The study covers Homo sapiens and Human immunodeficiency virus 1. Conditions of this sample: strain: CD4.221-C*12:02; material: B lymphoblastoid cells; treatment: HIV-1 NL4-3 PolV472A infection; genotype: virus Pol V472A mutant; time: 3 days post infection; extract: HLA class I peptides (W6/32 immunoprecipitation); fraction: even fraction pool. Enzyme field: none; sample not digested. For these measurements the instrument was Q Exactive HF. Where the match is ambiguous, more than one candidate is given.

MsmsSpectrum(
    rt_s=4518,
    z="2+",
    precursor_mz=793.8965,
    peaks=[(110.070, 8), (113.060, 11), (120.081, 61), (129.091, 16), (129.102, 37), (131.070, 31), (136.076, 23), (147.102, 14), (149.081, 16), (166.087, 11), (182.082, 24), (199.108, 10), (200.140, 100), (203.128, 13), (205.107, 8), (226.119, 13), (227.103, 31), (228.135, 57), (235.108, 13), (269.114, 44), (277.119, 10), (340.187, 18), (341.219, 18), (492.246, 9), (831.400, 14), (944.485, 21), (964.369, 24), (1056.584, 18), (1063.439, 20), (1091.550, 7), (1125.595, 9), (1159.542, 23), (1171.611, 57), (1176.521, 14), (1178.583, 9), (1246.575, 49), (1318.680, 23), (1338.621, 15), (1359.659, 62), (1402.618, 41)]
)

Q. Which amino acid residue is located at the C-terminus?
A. Tyrosine (Y).

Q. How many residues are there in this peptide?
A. 13 amino acid residues.

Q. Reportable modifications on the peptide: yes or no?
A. No modification to report.

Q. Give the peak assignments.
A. 120.081 [Imm-F] | 136.076 [Imm-Y] | 182.082 [y1] | 200.140 [a2] | 228.135 [b2] | 235.108 [internal FS] | 269.114 [y2] | 277.119 [internal EF] | 341.219 [b3] | 1056.584 [b9] | 1159.542 [y9] | 1171.611 [b10] | 1246.575 [y10] | 1318.680 [b11] | 1359.659 [y11]

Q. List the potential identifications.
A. NIISPREFVDFSY (0.99)

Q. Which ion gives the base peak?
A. You are looking at a2 at m/z 200.140, which corresponds to the first 2 residues (NI), charge 1+, minus CO.